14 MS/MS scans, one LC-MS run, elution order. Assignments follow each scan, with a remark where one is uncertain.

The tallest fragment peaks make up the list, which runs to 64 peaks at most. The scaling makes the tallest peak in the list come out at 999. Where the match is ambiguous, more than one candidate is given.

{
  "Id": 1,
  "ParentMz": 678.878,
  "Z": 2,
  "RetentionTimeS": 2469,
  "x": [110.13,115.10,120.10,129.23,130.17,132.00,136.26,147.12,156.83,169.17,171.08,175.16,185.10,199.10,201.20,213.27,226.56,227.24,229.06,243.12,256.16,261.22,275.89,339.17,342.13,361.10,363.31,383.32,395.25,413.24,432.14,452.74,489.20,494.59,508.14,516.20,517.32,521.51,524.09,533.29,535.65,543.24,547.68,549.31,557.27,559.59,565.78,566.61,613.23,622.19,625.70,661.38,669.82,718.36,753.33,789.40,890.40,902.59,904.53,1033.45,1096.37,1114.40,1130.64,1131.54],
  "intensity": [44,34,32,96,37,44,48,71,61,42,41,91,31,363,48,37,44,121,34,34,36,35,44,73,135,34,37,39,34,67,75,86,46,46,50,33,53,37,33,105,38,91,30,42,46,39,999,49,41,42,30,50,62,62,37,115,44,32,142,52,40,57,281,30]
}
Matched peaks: 175.16 = y1, 361.10 = y3, 432.14 = y4, 533.29 = y5, 718.36 = y6, 789.40 = y7, 904.53 = y8, 452.74 = y8^2, 1033.45 = y9, 1130.64 = y10, 565.78 = y10^2, 227.24 = b2, 256.16 = y2-18, 516.20 = y5-17, 199.10 = a2, 1131.54 = y10 M+1
Match: LIPEDAK(+57.02)TASVR (prob. 0.75) or anything else (prob. 0.25)

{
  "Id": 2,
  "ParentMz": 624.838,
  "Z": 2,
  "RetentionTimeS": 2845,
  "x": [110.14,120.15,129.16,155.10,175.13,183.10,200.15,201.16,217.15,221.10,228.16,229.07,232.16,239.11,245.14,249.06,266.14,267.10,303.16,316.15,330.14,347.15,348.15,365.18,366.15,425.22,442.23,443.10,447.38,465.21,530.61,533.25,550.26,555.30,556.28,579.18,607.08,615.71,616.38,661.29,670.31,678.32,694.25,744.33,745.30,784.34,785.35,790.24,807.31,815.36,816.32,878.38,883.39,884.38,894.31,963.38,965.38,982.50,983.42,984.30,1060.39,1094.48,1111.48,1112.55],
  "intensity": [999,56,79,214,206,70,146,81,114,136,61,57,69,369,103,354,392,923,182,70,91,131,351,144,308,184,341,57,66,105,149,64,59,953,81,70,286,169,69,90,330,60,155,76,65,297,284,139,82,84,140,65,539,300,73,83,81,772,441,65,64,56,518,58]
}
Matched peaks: 175.13 = y1, 232.16 = y2, 442.23 = y4, 555.30 = y5, 670.31 = y6, 785.35 = y7, 884.38 = y8, 1111.48 = y10, 266.14 = b2, 365.18 = b3, 579.18 = b5, 694.25 = b6, 807.31 = b7, 425.22 = y4-17, 1094.48 = y10-17, 249.06 = b2-17, 347.15 = b3-18, 348.15 = b3-17, 790.24 = b7-17, 615.71 = precursor-18^2, 443.10 = y4 M+1, 1112.55 = y10 M+1
Match: HQVVN(+0.98)DLPLGR (prob. 0.85) or HQ(+0.98)VVNDLPLGR (prob. 0.05)
Calculated monoisotopic mass: 1247.6622 Da

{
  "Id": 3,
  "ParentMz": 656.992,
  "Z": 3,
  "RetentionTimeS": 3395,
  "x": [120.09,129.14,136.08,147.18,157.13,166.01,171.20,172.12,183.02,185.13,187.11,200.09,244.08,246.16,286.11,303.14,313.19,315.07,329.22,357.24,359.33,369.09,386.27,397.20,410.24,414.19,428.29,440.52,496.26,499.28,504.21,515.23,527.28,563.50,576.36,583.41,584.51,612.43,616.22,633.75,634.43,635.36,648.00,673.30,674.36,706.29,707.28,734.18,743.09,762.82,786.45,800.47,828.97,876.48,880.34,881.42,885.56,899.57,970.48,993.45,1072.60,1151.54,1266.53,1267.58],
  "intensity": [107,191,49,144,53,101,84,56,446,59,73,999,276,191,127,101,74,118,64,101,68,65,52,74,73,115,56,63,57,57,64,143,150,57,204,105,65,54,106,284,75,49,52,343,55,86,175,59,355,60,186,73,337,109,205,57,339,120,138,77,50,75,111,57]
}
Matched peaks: 147.18 = y1, 246.16 = y2, 359.33 = y3, 496.26 = y4, 583.41 = y5, 880.34 = y7, 993.45 = y8, 1151.54 = y10, 576.36 = y10^2, 1266.53 = y11, 633.75 = y11^2, 707.28 = y12^2, 743.09 = y13^2, 828.97 = y15^2, 885.56 = y16^2, 200.09 = b2, 313.19 = b3, 129.14 = y1-18, 876.48 = y16-18^2, 183.02 = b2-17, 120.09 = imm(F), 881.42 = y7 M+1, 1267.58 = y11 M+1
Match: AQLGDAFN(+0.98)GTIHC(+57.02)SHIVK (prob. 0.98)
Calculated monoisotopic mass: 1967.9523 Da; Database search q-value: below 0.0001; Protein: Uncharacterized protein (SPN3US_0022, G5DEB5); Location: 448-465

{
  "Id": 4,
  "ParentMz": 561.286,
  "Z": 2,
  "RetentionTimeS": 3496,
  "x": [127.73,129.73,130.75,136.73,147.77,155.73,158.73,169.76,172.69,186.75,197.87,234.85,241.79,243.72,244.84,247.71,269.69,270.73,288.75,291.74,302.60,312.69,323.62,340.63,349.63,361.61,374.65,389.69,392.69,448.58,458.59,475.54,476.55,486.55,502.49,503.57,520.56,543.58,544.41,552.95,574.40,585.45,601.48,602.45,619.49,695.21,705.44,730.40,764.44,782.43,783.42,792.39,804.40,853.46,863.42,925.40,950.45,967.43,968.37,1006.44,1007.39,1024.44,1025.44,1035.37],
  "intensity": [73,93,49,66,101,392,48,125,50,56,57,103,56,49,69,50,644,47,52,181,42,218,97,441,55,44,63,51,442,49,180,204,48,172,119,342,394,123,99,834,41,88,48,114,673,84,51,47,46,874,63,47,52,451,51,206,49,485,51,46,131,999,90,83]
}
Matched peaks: 520.56 = y5, 619.49 = y6, 782.43 = y7, 853.46 = y8, 967.43 = y9, 1024.44 = y10, 503.57 = b5, 602.45 = b6, 730.40 = b7, 502.49 = y5-18, 601.48 = y6-18, 764.44 = y7-18, 585.45 = b6-17, 574.40 = a6, 783.42 = y7 M+1, 968.37 = y9 M+1, 1025.44 = y10 M+1
Match: PGNAYVQTGSK (prob. 0.90)
Calculated monoisotopic mass: 1120.5513 Da; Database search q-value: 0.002; Protein: Uncharacterized protein (SPN3US_0053, G5DEE6); Location: 280-290; Termini: one end was not made by the enzyme

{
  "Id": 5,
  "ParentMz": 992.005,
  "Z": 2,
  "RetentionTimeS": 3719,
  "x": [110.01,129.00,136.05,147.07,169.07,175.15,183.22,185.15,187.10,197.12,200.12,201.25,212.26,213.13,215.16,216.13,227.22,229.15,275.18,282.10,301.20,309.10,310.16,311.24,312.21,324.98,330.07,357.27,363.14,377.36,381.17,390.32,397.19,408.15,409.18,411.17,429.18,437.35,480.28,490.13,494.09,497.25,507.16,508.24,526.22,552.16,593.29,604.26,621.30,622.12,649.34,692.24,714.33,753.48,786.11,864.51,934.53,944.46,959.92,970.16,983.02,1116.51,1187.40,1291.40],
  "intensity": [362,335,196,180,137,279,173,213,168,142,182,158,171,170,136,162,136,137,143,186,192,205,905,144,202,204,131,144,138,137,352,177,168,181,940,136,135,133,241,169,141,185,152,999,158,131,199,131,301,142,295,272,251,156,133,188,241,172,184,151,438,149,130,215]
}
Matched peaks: 147.07 = y1, 377.36 = y3, 649.34 = y6, 934.53 = y9, 310.16 = b3, 409.18 = b4, 508.24 = b5, 621.30 = b6, 692.24 = b7, 864.51 = b9, 753.48 = b16^2, 129.00 = y1-18, 604.26 = b6-17, 282.10 = a3, 381.17 = a4, 480.28 = a5, 593.29 = a6, 983.02 = precursor-18^2, 110.01 = imm(H), 622.12 = b6 M+1
Match: N(+0.98)GHVVIAGDGQATLGNTVMK (prob. 0.95)
Calculated monoisotopic mass: 1981.9891 Da; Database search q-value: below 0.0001

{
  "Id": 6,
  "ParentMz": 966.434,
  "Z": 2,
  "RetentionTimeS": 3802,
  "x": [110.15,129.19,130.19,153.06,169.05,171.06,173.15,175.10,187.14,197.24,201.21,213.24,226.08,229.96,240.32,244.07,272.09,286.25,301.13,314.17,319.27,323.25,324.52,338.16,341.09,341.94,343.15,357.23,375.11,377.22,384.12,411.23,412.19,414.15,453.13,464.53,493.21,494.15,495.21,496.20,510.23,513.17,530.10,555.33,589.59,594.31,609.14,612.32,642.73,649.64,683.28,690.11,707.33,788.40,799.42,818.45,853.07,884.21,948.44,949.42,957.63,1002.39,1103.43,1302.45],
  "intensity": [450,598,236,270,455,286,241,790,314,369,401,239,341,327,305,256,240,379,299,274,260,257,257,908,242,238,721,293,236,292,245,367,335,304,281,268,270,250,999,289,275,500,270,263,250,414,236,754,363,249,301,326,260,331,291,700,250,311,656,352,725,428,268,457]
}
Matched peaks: 175.10 = y1, 338.16 = y2, 453.13 = y3, 818.45 = y6, 1002.39 = y8, 1103.43 = y9, 1302.45 = y11, 171.06 = b2, 343.15 = b4, 153.06 = b2-18, 513.17 = b6-18, 612.32 = b7-18, 683.28 = b8-18, 957.63 = precursor-18^2
Match: (+42.01)-AGDGSTVAQTALSYDDYR (prob. 0.90)
Calculated monoisotopic mass: 1930.8545 Da; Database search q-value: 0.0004

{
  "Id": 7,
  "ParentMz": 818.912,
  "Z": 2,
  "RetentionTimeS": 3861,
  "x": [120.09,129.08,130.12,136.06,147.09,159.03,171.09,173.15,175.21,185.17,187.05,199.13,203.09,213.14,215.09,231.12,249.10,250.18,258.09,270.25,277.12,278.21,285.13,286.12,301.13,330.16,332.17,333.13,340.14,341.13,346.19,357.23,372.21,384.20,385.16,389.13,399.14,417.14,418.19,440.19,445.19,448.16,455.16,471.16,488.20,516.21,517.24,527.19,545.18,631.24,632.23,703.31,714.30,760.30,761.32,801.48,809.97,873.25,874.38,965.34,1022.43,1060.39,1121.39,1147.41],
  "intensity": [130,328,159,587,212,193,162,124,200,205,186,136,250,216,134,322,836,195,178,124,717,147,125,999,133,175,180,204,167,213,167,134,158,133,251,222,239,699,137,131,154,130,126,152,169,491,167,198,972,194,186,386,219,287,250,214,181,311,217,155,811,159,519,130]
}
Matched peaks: 147.09 = y1, 332.17 = y3, 631.24 = y6, 760.30 = y7, 873.25 = y8, 277.12 = b2, 129.08 = y1-18, 258.09 = y2-17, 385.16 = y4-18, 249.10 = a2, 159.03 = imm(W), 874.38 = y8 M+1
Match: YLVNSWIENNAGQK picked at isotope +1 (prob. 0.85) or YLVNSWIEN(+0.98)NAGQK (prob. 0.10)
Calculated monoisotopic mass: 1634.8053 Da; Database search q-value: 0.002

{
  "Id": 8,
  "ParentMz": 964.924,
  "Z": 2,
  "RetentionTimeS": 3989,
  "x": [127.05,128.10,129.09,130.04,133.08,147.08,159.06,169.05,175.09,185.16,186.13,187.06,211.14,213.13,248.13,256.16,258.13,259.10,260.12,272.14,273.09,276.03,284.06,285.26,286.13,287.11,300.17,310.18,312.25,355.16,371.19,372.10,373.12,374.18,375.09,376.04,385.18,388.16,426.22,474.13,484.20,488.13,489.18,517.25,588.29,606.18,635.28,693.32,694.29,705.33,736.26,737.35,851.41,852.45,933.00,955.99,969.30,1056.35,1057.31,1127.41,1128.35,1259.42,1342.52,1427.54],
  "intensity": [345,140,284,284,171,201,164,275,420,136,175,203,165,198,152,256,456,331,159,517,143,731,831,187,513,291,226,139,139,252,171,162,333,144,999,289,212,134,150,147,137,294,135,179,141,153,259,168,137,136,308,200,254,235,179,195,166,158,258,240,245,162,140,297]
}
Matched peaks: 175.09 = y1, 375.09 = y3, 606.18 = y5, 693.32 = y6, 969.30 = y8, 1056.35 = y9, 1127.41 = y10, 286.13 = b2, 373.12 = b3, 517.25 = y4-18, 588.29 = y5-18, 355.16 = b3-18, 484.20 = b4-18, 258.13 = a2, 474.13 = a4, 159.06 = imm(W), 376.04 = y3 M+1
Match: VWSEPAMASFESAC(+57.02)AER picked at isotope +1 (prob. 0.99)
Calculated monoisotopic mass: 1926.8240 Da; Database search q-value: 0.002; Protein: Uncharacterized protein (SPN3US_0091, G5DEI4); Location: 99-115

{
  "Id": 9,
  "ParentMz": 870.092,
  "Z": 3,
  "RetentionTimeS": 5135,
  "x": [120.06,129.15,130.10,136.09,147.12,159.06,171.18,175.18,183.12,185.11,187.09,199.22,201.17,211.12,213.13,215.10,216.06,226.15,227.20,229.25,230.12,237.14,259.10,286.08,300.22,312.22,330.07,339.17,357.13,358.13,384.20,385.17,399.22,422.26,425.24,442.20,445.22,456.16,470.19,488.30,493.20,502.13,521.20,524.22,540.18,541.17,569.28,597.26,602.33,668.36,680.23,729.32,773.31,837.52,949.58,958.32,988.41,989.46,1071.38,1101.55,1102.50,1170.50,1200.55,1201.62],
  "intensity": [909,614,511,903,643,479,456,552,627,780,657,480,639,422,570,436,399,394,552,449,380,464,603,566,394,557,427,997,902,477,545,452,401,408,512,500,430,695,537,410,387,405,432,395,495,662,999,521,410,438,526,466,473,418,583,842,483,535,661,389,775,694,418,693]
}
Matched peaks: 175.18 = y1, 488.30 = y4, 773.31 = y7, 680.23 = y12^2, 949.58 = y17^2, 259.10 = b2, 159.06 = imm(W)
Match: EEIPLQPAGWQPEEDDTALEALR picked at isotope +1 (prob. 0.60) or anything else (prob. 0.40)

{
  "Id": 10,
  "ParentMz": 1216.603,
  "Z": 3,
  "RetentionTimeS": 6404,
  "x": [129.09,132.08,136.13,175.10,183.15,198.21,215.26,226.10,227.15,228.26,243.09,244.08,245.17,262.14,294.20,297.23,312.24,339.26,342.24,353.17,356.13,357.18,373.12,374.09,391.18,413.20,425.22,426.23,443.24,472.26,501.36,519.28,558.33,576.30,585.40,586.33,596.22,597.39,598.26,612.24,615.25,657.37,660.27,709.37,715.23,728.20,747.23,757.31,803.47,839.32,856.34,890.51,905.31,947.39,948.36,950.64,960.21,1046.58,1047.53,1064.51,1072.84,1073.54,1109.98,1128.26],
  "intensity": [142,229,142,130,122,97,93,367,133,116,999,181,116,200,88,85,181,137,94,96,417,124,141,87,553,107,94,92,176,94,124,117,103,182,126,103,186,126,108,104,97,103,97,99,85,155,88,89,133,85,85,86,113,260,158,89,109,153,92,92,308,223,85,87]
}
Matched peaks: 294.20 = y2, 391.18 = y3, 519.28 = y4, 576.30 = y5, 803.47 = y7, 890.51 = y8, 947.39 = y9, 1046.58 = y10, 960.21 = y17^2, 1072.84 = y19^2, 243.09 = b2, 356.13 = b3, 443.24 = b4, 129.09 = y1-18, 558.33 = y5-18, 226.10 = b2-17, 425.22 = b4-18, 856.34 = b16-18^2, 357.18 = b3 M+1, 948.36 = y9 M+1, 1047.53 = y10 M+1
Match: NQLSSN(+0.98)C(+57.02)DSIAALEPQFQNLQELVGSVQGKPFK (prob. 0.35) or NQLSSNC(+57.02)DSIAALEPQFQNLQ(+0.98)ELVGSVQGKPFK (prob. 0.15) or NQLSSNC(+57.02)DSIAALEPQFQN(+0.98)LQELVGSVQGKPFK (prob. 0.10) or NQLSSNC(+57.02)DSIAALEPQ(+0.98)FQNLQELVGSVQGKPFK (prob. 0.10) or anything else (prob. 0.30)

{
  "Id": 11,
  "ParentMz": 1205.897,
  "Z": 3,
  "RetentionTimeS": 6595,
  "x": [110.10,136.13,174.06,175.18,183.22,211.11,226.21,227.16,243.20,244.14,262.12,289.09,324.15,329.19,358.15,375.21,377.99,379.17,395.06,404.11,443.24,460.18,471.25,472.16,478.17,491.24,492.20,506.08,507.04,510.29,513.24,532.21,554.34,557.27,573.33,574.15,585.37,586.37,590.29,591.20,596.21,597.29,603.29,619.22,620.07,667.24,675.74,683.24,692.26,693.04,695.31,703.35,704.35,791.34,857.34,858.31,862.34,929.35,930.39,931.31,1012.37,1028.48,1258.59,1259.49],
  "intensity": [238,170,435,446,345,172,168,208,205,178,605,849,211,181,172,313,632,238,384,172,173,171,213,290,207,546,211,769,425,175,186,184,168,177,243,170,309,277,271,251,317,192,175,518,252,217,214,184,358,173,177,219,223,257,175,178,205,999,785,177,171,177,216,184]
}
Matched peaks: -
Match: unassigned

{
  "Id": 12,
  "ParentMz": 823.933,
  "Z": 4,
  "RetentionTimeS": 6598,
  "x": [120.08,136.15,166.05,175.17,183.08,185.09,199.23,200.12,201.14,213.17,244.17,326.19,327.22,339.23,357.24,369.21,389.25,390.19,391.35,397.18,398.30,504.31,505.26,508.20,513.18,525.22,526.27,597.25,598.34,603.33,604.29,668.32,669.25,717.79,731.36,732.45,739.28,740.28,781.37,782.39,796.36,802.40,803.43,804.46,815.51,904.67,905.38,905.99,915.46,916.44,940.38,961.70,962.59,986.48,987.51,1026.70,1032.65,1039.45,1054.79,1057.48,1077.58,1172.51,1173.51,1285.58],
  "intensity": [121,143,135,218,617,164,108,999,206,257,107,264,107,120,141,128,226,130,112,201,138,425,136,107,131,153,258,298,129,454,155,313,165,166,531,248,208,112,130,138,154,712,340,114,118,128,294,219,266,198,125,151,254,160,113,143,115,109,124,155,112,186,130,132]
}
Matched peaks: 175.17 = y1, 389.25 = y3, 504.31 = y4, 603.33 = y5, 731.36 = y6, 802.40 = y7, 915.46 = y8, 986.48 = y9, 1057.48 = y10, 1172.51 = y11, 1285.58 = y12, 1026.70 = y18^2, 1077.58 = y19^2, 200.12 = b2, 525.22 = b5, 796.36 = b8, 1039.45 = b11, 183.08 = b2-17, 508.20 = b5-17, 782.39 = b16-18^2, 505.26 = y4 M+1, 604.29 = y5 M+1, 732.45 = y6 M+1, 803.43 = y7 M+1, 916.44 = y8 M+1, 987.51 = y9 M+1, 1173.51 = y11 M+1
Match: AQPDLAEAAATTTENPLQK(+57.02)IDAALAQVDTLR (prob. 0.70) or anything else (prob. 0.30)

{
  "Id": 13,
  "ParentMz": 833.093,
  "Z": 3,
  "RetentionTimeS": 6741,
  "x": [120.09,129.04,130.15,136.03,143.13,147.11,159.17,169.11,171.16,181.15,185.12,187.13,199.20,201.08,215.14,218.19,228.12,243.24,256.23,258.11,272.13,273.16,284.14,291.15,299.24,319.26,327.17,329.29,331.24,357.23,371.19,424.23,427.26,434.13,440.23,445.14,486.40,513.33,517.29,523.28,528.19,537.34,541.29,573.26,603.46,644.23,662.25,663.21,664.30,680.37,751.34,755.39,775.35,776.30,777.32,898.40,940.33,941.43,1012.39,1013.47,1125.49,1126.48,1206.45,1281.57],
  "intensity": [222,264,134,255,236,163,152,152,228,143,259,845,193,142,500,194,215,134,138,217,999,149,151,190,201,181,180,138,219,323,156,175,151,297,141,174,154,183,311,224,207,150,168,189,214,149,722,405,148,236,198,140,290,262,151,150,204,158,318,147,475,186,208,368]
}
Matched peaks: 147.11 = y1, 218.19 = y2, 940.33 = y8, 755.39 = y14^2, 434.13 = b3, 662.25 = b5, 775.35 = b6, 680.37 = b12^2, 129.04 = y1-18, 201.08 = y2-17, 644.23 = b5-18, 291.15 = a2, 319.26 = y3 or b2, 136.03 = imm(Y), 663.21 = b5 M+1
Match: (+26.02)-EYDLDLITTAPTVVYEVETTAK (prob. 0.40) or anything else (prob. 0.60)

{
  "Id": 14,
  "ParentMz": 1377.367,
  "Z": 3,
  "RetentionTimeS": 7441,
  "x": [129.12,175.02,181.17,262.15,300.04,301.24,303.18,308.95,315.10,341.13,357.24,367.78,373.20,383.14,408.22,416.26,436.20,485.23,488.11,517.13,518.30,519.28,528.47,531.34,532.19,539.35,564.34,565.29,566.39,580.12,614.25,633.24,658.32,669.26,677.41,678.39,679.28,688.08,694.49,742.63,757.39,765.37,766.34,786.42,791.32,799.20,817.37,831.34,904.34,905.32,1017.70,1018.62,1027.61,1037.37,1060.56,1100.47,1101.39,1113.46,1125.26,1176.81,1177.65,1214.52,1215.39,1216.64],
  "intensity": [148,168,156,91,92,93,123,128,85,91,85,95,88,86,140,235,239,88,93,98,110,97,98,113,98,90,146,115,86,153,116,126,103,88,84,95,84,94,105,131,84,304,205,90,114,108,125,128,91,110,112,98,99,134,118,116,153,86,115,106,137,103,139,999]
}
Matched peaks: 175.02 = y1, 303.18 = y2, 416.26 = y3, 531.34 = y4, 765.37 = y6, 383.14 = y6^2, 1100.47 = y9, 1215.39 = y10, 1216.64 = y22^2, 669.26 = b6
Match: IFTGSYAENAAFNPTLPPLQGALNLLSLN(+0.98)GYDYADIQR picked at isotope +1 (prob. 0.65) or IFTGSYAENAAFNPTLPPLQGALNLLSLNGYDYADIQR picked at isotope +2 (prob. 0.15) or IFTGSYAENAAFNPTLPPLQGALN(+0.98)LLSLNGYDYADIQR picked at isotope +1 (prob. 0.10) or anything else (prob. 0.10)

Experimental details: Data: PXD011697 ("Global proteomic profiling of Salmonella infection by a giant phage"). The sample was obtained from Salmonella phage SPN3US. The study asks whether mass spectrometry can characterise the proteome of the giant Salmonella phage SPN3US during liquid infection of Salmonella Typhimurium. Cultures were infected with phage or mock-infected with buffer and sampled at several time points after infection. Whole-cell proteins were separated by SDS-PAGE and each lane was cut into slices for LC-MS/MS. Sample details: material: cells; medium: M9CA medium with glucose. Protein digestion was performed with trypsin. The spectra were recorded on Orbitrap Fusion Lumos. MS2 resolution: low (0.5 m/z tolerance).